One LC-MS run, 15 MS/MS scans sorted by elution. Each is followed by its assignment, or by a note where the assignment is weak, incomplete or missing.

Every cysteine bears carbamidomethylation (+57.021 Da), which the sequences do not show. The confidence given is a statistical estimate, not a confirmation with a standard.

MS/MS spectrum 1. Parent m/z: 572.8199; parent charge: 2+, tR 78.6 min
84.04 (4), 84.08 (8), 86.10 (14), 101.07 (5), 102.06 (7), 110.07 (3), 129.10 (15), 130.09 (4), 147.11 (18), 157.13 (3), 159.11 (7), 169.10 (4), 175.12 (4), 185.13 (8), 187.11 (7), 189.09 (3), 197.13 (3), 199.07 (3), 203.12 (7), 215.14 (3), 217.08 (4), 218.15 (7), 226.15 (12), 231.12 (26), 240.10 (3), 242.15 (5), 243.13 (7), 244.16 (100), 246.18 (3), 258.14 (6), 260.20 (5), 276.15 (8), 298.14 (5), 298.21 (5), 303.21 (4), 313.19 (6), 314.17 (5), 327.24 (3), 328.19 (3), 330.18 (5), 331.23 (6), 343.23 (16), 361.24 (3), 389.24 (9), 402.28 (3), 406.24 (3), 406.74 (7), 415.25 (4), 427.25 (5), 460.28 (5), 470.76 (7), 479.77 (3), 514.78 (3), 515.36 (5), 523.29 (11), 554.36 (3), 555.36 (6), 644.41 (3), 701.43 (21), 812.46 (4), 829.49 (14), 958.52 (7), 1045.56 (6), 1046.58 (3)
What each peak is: {"147.11": "y1", "303.21": "y2", "402.28": "y3", "515.36": "y4", "644.41": "y5", "701.43": "y6", "829.49": "y7", "415.25": "y7^2", "958.52": "y8", "479.77": "y8^2", "1045.56": "y9", "523.29": "y9^2", "187.11": "b2", "129.10": "y1-18", "130.09": "y1-17", "812.46": "y7-17", "406.24": "y7-18^2", "406.74": "y7-17^2", "470.76": "y8-18^2", "514.78": "y9-17^2", "169.10": "b2-18", "298.14": "b3-18", "159.11": "a2", "84.04": "imm E-18", "84.08": "imm K-17", "86.10": "imm L/I", "101.07": "imm Q", "102.06": "imm E"}
Rank 1: VSEQGELVRK [secure, 99%]
Mods: none; Theoretical neutral mass: 1143.6248 Da; Precursor error: +0.4 ppm; Intensity explained: 40%; Protein: Bifunctional glutamate/proline--tRNA ligase (eprs1, A0A8M3ARK1); Measured neutral mass: 1143.625 Da

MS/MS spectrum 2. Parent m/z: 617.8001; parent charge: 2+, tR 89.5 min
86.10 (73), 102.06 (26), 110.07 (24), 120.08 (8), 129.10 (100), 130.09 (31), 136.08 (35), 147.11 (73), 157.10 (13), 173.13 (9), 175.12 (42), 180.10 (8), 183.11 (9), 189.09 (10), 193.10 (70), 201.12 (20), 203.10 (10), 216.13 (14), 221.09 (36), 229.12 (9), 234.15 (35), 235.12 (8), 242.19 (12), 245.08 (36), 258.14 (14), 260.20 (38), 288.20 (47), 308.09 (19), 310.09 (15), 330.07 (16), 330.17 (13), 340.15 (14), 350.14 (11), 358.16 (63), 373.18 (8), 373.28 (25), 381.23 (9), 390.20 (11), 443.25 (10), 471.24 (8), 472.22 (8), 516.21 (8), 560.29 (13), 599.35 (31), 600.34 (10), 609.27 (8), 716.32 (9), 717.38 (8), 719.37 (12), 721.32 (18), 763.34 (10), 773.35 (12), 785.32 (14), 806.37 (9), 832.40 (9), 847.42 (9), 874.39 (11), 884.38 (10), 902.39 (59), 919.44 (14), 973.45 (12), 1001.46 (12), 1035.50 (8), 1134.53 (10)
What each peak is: {"147.11": "y1", "234.15": "y2", "560.29": "y10^2", "516.21": "b4", "716.32": "b6", "773.35": "b7", "902.39": "b8", "1001.46": "b9", "129.10": "y1-18", "130.09": "y1-17", "216.13": "y2-18", "884.38": "b8-18", "874.39": "a8", "258.14": "internal-SLG", "373.18": "internal-DSLG", "86.10": "imm L/I", "102.06": "imm E"}
Rank 1: DREDSLGEVSK [secure, 99%]
Mods: none; Theoretical neutral mass: 1233.5837 Da; Precursor error: +1.6 ppm; Intensity explained: 38%; Protein: Spectrin beta chain (sptb, A0A8M2B5B6); Position in protein: 1184-1194; Measured neutral mass: 1233.586 Da
Apparently also in the isolation window: VGGTSDVEVNEK (2+), giving b2 157.10, y3 390.20, y6 717.38, y8 919.44, y11 1134.53

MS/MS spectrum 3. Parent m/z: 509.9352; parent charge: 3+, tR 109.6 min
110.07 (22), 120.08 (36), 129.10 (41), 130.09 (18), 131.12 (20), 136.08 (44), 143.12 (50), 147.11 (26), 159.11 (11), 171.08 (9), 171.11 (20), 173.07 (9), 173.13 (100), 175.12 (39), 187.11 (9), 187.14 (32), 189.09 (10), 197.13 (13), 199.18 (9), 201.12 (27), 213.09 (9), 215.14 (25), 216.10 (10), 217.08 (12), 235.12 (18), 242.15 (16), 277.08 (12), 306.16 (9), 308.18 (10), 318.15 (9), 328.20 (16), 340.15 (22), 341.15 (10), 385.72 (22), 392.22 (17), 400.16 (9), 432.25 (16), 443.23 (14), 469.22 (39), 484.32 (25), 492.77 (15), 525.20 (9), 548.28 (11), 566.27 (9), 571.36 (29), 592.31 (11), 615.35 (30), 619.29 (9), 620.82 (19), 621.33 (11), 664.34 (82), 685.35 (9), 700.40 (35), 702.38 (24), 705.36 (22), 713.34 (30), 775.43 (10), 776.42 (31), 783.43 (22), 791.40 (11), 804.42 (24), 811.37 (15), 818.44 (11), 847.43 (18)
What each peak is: {"147.11": "y1", "615.35": "y5", "308.18": "y5^2", "702.38": "y6", "235.12": "b2", "306.16": "b3", "469.22": "b4", "566.27": "b5", "713.34": "b6", "129.10": "y1-18", "130.09": "y1-17", "685.35": "y6-17", "341.15": "internal-PDQ", "110.07": "imm H", "120.08": "imm F", "136.08": "imm Y"}
Rank 1: PHAYPFLSPDQKK [secure, 99%]
Mods: none; Theoretical neutral mass: 1526.7882 Da; Precursor error: -2.9 ppm; Intensity explained: 27%; Protein: Fructose-bisphosphate aldolase (aldoab, Q6P043); Position in protein: 2-14; Measured neutral mass: 1526.784 Da

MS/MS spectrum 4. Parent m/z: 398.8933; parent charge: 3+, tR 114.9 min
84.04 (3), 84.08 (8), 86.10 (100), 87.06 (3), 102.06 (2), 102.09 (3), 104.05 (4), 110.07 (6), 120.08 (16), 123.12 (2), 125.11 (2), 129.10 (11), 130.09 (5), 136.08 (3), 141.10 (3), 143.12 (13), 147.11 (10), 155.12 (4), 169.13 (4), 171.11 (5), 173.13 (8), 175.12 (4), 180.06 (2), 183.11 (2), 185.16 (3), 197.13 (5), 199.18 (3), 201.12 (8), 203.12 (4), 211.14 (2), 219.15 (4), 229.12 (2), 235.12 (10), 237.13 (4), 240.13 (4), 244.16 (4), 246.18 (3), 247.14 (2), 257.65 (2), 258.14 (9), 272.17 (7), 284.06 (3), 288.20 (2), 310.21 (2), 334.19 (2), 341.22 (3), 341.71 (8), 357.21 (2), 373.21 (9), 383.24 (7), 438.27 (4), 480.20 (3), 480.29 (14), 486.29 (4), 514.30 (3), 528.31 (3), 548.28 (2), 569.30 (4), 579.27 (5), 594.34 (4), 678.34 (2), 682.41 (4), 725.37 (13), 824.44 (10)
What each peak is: {"147.11": "y1", "246.18": "y2", "383.24": "y3", "480.29": "y4", "594.34": "y5", "725.37": "y6", "824.44": "y7", "201.12": "b2", "258.14": "b3", "129.10": "y1-18", "130.09": "y1-17", "183.11": "b2-18", "240.13": "b3-18", "173.13": "a2", "143.12": "internal-GI-28", "171.11": "internal-GI", "235.12": "internal-PH", "237.13": "internal-HV", "334.19": "internal-PHV", "357.21": "internal-SGIV", "480.20": "internal-MNPH", "84.08": "imm K-17", "86.10": "imm L/I", "87.06": "imm N", "104.05": "imm M", "110.07": "imm H"}
Rank 1: LSGIVMNPHVK [secure, 99%]
Mods: none; Theoretical neutral mass: 1193.6591 Da; Precursor error: -0.8 ppm; Intensity explained: 64%; Protein: ATP synthase peripheral stalk subunit OSCP, mitochondrial (atp5po, Q6DRD1); Position in protein: 71-81; Measured neutral mass: 1193.658 Da

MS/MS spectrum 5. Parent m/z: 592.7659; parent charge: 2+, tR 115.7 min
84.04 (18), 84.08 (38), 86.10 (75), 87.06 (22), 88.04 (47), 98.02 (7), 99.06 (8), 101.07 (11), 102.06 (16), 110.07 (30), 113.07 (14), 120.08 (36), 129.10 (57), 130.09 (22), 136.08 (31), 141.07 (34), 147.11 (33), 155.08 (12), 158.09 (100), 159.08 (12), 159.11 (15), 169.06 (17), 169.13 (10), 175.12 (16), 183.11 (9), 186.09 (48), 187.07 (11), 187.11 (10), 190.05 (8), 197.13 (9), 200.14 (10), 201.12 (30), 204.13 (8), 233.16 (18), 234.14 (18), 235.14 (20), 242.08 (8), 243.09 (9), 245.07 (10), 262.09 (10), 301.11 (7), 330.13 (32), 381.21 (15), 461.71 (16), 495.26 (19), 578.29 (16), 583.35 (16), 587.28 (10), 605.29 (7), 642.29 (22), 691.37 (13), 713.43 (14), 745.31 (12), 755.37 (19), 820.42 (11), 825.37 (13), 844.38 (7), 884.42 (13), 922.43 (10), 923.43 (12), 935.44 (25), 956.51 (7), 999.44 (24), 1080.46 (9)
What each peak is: {"147.11": "y1", "234.14": "y2", "381.21": "y3", "495.26": "y4", "642.29": "y5", "755.37": "y6", "884.42": "y7", "999.44": "y8", "186.09": "b2", "301.11": "b3", "129.10": "y1-18", "130.09": "y1-17", "578.29": "y5-64", "691.37": "y6-64", "820.42": "y7-64", "935.44": "y8-64", "169.06": "b2-17", "87.06": "a1", "158.09": "a2", "84.04": "imm E-18", "84.08": "imm K-17", "86.10": "imm L/I", "88.04": "imm D", "102.06": "imm E", "120.08": "imm F"}
Rank 1: NADELM[+15.9949]NFSK [secure, 99%]
Mods: oxidation on M6; Theoretical neutral mass: 1183.5179 Da; Precursor error: -0.6 ppm; Intensity explained: 58%; Protein: T-complex protein 1 subunit theta isoform X1 (cct8, A0ACD6B7F7); Position in protein: 261-270; Measured neutral mass: 1183.517 Da

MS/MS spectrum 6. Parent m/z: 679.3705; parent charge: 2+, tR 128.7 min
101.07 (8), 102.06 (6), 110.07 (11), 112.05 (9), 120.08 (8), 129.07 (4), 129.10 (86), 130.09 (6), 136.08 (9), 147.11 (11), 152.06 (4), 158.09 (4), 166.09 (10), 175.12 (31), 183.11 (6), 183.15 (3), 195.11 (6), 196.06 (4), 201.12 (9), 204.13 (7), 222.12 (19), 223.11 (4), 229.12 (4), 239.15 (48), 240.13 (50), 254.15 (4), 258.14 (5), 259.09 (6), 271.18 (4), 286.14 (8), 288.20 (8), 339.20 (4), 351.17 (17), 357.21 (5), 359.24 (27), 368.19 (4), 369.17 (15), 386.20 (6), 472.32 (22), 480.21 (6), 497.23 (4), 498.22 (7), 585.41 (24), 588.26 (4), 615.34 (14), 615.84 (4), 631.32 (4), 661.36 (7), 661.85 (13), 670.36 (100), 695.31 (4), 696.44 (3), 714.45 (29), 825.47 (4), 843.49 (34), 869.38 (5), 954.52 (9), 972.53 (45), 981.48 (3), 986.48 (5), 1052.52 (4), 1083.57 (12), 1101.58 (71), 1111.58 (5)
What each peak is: {"175.12": "y1", "288.20": "y2", "359.24": "y3", "472.32": "y4", "585.41": "y5", "714.45": "y6", "843.49": "y7", "972.53": "y8", "1101.58": "y9", "615.34": "y10^2", "386.20": "b3", "158.09": "y1-17", "271.18": "y2-17", "696.44": "y6-18", "825.47": "y7-18", "954.52": "y8-18", "1083.57": "y9-18", "239.15": "b2-18", "240.13": "b2-17", "368.19": "b3-18", "369.17": "b3-17", "497.23": "b4-18", "498.22": "b4-17", "869.38": "b7-17", "981.48": "b8-18", "1052.52": "b9-18", "101.07": "a1", "670.36": "parent-18^2", "258.14": "internal-KE", "259.09": "internal-EE", "102.06": "imm E"}
Rank 1: QKEEEELIALR [secure, 99%]
Mods: none; Theoretical neutral mass: 1356.7249 Da; Precursor error: +1.1 ppm; Intensity explained: 66%; Protein: Troponin T type 3a (Skeletal, fast) isoform X1 (tnnt3a, A0AC58IVY9); Position in protein: 112-122; Measured neutral mass: 1356.726 Da

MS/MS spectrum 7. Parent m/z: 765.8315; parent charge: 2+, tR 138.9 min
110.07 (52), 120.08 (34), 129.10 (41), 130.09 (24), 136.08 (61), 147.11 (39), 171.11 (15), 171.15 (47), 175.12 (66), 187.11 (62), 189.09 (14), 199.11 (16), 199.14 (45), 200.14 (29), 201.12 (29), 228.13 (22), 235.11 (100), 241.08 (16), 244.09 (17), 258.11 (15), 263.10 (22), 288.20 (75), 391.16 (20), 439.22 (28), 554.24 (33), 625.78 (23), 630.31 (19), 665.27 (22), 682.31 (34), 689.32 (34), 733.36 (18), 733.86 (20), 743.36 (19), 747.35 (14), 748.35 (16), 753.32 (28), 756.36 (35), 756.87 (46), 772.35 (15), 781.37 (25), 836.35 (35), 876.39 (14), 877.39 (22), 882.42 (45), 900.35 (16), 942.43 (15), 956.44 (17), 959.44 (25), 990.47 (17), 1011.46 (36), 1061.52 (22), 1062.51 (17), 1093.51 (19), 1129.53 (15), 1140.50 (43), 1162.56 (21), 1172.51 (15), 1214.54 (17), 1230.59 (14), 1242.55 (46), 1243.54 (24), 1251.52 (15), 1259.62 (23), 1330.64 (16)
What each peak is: {"147.11": "y1", "439.22": "y3", "554.24": "y4", "682.31": "y5", "781.37": "y6", "882.42": "y7", "1011.46": "y8", "1140.50": "y9", "263.10": "b2", "391.16": "b3", "129.10": "y1-18", "130.09": "y1-17", "665.27": "y5-17", "1251.52": "y10-17", "625.78": "y10-18^2", "235.11": "a2", "120.08": "imm F", "136.08": "imm Y"}
Rank 1: DFQEETVQDYEK [secure, 99%]
Mods: none; Theoretical neutral mass: 1529.6522 Da; Precursor error: -2.4 ppm; Intensity explained: 35%; Protein: La-related protein 1B isoform X1 (larp1b, A0AB32TBB5); Position in protein: 949-960; Measured neutral mass: 1529.648 Da

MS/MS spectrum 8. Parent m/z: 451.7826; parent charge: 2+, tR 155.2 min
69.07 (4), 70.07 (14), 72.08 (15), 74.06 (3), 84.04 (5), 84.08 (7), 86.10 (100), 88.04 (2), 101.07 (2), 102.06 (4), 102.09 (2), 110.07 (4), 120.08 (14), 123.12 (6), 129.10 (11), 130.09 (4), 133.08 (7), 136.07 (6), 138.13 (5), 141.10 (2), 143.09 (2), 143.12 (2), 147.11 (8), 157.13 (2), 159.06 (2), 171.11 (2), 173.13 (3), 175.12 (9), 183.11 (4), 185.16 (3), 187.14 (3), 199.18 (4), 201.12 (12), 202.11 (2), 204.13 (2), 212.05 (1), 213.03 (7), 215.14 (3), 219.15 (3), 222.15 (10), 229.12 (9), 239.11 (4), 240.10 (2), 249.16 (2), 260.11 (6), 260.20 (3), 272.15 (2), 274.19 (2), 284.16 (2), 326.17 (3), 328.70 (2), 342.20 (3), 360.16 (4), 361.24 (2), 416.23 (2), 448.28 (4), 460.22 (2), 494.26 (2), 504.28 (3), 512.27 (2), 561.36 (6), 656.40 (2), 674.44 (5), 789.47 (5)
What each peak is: {"147.11": "y1", "260.20": "y2", "361.24": "y3", "448.28": "y4", "561.36": "y5", "674.44": "y6", "789.47": "y7", "229.12": "b2", "342.20": "b3", "129.10": "y1-18", "130.09": "y1-17", "201.12": "a2", "187.14": "internal-TI-28", "215.14": "internal-TI", "74.06": "imm T", "84.08": "imm K-17", "86.10": "imm L/I", "88.04": "imm D"}
Rank 1: IDILSTIK [secure, 99%]
Mods: none; Theoretical neutral mass: 901.5484 Da; Precursor error: +2.4 ppm; Intensity explained: 51%; Protein: Apolipoprotein Bb, tandem duplicate 1 isoform X1 (apobb.1, A0A8M2B7H0); Position in protein: 3293-3300; Measured neutral mass: 901.551 Da

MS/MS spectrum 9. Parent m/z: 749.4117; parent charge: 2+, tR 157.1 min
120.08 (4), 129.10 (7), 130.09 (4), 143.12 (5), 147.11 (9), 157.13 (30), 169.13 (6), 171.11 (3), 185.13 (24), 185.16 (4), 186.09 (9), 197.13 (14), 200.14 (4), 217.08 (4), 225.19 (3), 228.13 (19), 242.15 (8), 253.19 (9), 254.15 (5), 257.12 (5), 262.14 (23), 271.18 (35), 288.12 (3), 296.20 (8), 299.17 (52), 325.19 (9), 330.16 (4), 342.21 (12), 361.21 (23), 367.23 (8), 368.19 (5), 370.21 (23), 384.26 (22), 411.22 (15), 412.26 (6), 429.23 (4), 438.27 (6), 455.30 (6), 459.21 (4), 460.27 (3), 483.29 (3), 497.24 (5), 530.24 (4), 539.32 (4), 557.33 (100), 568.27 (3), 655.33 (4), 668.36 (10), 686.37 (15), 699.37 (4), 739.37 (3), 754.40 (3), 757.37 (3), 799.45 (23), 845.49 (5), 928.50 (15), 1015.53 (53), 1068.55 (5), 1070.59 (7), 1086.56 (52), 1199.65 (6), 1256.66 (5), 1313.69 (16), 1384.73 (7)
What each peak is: {"147.11": "y1", "262.14": "y2", "361.21": "y3", "460.27": "y4", "557.33": "y5", "686.37": "y6", "799.45": "y7", "928.50": "y8", "1015.53": "y9", "1086.56": "y10", "1199.65": "y11", "1256.66": "y12", "1313.69": "y13", "1384.73": "y14", "185.13": "b2", "242.15": "b3", "299.17": "b4", "483.29": "b6", "699.37": "b8", "129.10": "y1-18", "130.09": "y1-17", "539.32": "y5-18", "668.36": "y6-18", "1068.55": "y10-18", "157.13": "a2", "271.18": "a4", "455.30": "a6", "143.12": "internal-GL-28", "169.13": "internal-PV-28", "171.11": "internal-GL", "186.09": "internal-AGG", "197.13": "internal-PV", "217.08": "internal-SE", "228.13": "internal-GGL", "288.12": "internal-ASE", "296.20": "internal-PVV", "330.16": "internal-SEL", "411.22": "internal-PVVD", "459.21": "internal-SELE"}
Rank 1: IAGGLASELEPVVDK [secure, 99%]
Mods: none; Theoretical neutral mass: 1496.8086 Da; Precursor error: +0.1 ppm; Intensity explained: 79%; Protein: Apolipoprotein A-II (apoa2, B3DFP9); Position in protein: 87-101; Measured neutral mass: 1496.809 Da

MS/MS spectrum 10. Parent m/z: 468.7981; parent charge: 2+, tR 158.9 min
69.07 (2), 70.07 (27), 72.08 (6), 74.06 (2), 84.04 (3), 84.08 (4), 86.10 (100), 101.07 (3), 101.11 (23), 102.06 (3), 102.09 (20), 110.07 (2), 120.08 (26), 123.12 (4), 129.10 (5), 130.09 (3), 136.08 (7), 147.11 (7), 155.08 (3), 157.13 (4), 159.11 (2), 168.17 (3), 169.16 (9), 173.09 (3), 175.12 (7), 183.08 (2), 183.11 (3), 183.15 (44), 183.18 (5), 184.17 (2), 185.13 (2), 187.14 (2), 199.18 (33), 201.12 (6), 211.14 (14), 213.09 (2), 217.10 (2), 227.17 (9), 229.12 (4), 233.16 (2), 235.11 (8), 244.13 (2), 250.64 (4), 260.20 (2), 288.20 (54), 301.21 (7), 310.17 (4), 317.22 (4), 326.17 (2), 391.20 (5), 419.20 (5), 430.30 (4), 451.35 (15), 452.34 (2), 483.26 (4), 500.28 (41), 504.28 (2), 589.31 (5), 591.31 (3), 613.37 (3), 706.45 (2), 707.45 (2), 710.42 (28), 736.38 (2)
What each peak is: {"175.12": "y1", "288.20": "y2", "500.28": "y4", "250.64": "y4^2", "613.37": "y5", "710.42": "y6", "227.17": "b2", "483.26": "y4-17", "199.18": "a2", "183.15": "internal-LP-28", "201.12": "internal-DL-28", "211.14": "internal-LP", "213.09": "internal-PD", "229.12": "internal-DL", "326.17": "internal-IPD", "70.07": "imm P", "86.10": "imm L/I"}
Rank 1: ILPIPDLR [secure, 99%]
Mods: none; Theoretical neutral mass: 935.5804 Da; Precursor error: +1.3 ppm; Intensity explained: 62%; Protein: Protein piccolo isoform X1 (pcloa, A0AC58J9N3); Position in protein: 2221-2228; Measured neutral mass: 935.582 Da

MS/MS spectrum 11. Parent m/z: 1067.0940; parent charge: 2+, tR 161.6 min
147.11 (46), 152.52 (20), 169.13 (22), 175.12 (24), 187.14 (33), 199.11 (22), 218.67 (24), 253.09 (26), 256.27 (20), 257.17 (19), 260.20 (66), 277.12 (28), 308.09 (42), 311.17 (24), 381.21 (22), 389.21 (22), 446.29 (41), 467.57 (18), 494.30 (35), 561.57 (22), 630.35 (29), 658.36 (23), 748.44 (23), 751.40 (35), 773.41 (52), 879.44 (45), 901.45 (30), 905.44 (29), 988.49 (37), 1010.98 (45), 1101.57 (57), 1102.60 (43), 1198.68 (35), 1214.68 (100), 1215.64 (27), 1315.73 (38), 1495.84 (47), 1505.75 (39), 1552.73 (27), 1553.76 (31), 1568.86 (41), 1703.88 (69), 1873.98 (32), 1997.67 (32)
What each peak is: {"147.11": "y1", "260.20": "y2", "446.29": "y4", "773.41": "b7", "988.49": "b9", "1101.57": "b10", "1214.68": "b11", "1315.73": "b12", "658.36": "b12^2", "751.40": "b14^2", "1873.98": "b18", "879.44": "b17-17^2"}
Rank 1: STTLRVDQSILTGESVSVIK [uncertain, 55%]; alternatively STTLRVDQSILTGESVSVLK [outside chance, 35%]
Measured neutral mass: 2132.173 Da

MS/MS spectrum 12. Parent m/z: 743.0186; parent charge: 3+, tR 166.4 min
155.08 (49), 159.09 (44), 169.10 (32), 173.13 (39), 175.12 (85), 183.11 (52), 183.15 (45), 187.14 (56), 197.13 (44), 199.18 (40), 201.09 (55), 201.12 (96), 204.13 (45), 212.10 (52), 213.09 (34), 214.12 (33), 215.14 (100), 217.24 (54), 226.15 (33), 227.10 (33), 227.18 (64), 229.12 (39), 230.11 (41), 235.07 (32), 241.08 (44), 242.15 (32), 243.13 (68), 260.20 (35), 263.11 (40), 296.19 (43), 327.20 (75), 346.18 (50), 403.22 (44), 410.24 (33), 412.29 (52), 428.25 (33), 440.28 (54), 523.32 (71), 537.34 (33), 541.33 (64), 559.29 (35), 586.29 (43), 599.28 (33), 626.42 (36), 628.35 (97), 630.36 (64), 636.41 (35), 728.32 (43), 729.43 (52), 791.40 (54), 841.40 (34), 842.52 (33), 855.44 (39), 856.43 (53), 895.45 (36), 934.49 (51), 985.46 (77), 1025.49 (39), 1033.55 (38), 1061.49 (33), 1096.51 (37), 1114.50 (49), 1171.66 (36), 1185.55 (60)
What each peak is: {"204.13": "y2", "599.28": "y5", "728.32": "y6", "841.40": "y7", "985.46": "y9", "1114.50": "y10", "1185.55": "y11", "241.08": "b2-17", "895.45": "b8-18", "1025.49": "b9-17", "1096.51": "b10-17", "230.11": "a2"}
Rank 1: QEIQTALEEAEGSLEHEEGK [probable, 90%]
Mods: none; Theoretical neutral mass: 2226.0288 Da; Precursor error: +2.3 ppm; Intensity explained: 18%; Protein: Slow myosin heavy chain 2 (smyhc2, B6IDE1); Position in protein: 1541-1560; Measured neutral mass: 2226.034 Da

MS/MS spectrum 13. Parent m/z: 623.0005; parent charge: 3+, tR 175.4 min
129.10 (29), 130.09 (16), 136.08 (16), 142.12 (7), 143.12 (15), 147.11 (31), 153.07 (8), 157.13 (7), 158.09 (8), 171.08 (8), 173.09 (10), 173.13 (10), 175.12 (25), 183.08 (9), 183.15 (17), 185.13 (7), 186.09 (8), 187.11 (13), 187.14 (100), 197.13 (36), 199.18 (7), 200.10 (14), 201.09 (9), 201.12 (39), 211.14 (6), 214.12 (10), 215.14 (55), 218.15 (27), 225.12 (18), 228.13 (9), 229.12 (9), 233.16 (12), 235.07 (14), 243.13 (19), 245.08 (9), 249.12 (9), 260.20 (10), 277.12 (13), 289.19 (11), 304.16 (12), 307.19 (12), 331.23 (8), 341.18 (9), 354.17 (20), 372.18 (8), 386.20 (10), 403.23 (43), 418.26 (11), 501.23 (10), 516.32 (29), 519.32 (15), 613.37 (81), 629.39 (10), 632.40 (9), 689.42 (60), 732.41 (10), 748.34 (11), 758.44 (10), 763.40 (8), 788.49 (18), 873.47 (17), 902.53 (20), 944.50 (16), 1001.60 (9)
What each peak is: {"147.11": "y1", "218.15": "y2", "331.23": "y3", "418.26": "y4", "519.32": "y5", "632.40": "y6", "689.42": "y7", "788.49": "y8", "902.53": "y9", "1001.60": "y10", "243.13": "b2", "372.18": "b3", "129.10": "y1-18", "130.09": "y1-17", "201.12": "y2-17", "225.12": "b2-18", "354.17": "b3-18", "501.23": "b4-18", "215.14": "a2"}
Rank 1: ELEFLSM[+15.9949]VNVGLTSLAK [secure, 99%]
Mods: oxidation on M7; Theoretical neutral mass: 1865.9809 Da; Precursor error: -0.6 ppm; Intensity explained: 37%; Protein: Acidic leucine-rich nuclear phosphoprotein 32 family member E (anp32e, Q6NUW5); Position in protein: 43-59; Measured neutral mass: 1865.980 Da

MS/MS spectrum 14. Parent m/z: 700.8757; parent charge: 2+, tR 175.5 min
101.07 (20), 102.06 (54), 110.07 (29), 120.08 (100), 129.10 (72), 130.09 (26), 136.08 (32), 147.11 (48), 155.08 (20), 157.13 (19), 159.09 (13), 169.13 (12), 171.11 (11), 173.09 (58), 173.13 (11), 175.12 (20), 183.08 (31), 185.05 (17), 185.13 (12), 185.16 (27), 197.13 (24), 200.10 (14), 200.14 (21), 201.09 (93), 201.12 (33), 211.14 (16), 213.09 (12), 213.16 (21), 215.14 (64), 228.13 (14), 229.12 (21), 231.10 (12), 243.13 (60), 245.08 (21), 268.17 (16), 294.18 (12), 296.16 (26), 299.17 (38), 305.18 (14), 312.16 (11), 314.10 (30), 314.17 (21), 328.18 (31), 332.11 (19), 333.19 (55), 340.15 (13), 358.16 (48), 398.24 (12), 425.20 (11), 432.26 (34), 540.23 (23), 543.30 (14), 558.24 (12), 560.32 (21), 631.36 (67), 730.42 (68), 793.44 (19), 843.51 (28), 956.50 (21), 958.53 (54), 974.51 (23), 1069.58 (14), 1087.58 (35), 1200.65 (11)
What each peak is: {"147.11": "y1", "333.19": "y2", "432.26": "y3", "560.32": "y4", "631.36": "y5", "730.42": "y6", "843.51": "y7", "958.53": "y8", "1087.58": "y9", "1200.65": "y10", "201.09": "b2", "314.17": "b3", "558.24": "b5", "129.10": "y1-18", "130.09": "y1-17", "543.30": "y4-17", "183.08": "b2-18", "296.16": "b3-18", "425.20": "b4-18", "540.23": "b5-18", "102.06": "a1", "173.09": "a2", "157.13": "internal-AL-28", "171.11": "internal-VA", "185.13": "internal-AL", "185.16": "internal-IV-28", "200.10": "internal-AQ", "200.14": "internal-QV-28", "201.12": "internal-DI-28", "213.16": "internal-IV", "215.14": "internal-LE-28", "228.13": "internal-QV", "229.12": "internal-DI", "243.13": "internal-LE", "245.08": "internal-ED", "299.17": "internal-VAQ", "328.18": "internal-DIV", "340.15": "internal-LED-18", "358.16": "internal-LED", "398.24": "internal-VAQV", "101.07": "imm Q", "159.09": "imm W"}
Rank 1: EALEDIVAQVWK [secure, 99%]
Mods: none; Theoretical neutral mass: 1399.7347 Da; Precursor error: +1.5 ppm; Intensity explained: 74%; Protein: DNA helicase (atrx, A0A8M9QKH6); Position in protein: 1927-1938; Measured neutral mass: 1399.737 Da
Apparently also in the isolation window: DSELYLDLFASK (2+), giving y3 305.18, b3 332.11, y7 793.44, y8 956.50

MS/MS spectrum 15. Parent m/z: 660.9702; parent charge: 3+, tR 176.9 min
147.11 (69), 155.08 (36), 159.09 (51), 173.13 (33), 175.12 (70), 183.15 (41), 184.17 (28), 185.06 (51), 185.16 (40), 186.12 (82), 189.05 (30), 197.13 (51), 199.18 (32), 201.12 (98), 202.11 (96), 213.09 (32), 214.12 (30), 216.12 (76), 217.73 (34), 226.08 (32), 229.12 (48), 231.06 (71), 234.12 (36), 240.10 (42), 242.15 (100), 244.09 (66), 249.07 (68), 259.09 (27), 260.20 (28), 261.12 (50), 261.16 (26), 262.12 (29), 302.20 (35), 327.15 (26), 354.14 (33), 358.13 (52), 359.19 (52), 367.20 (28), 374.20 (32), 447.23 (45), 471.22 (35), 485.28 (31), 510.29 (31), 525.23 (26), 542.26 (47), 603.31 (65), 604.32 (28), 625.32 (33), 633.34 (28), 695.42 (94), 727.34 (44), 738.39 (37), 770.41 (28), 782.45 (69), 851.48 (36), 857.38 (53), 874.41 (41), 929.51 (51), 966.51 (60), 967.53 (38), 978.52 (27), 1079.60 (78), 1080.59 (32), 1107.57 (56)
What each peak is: {"249.07": "y2", "244.09": "b2", "358.13": "b3", "471.22": "b4", "542.26": "b5", "727.34": "b7", "874.41": "b8", "231.06": "y2-18", "226.08": "b2-18", "525.23": "b5-17", "857.38": "b8-17"}
Rank 1: NENLAANFLLQQNFDDD [probable, 90%]
Mods: none; Theoretical neutral mass: 1979.8861 Da; Precursor error: +1.3 ppm; Intensity explained: 18%; Protein: UV excision repair protein RAD23 (rad23b, A0A2R8PYT0); Position in protein: 365-381; Measured neutral mass: 1979.889 Da

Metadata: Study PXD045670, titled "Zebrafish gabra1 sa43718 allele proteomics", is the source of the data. Biological source: Danio rerio. TCA precipitation, PreOmics iST tryptic digestion, C18 nanoLC (180 min gradient), Q Exactive Plus DDA top10 positive mode, label-free spectral counts. Digestion enzyme: trypsin.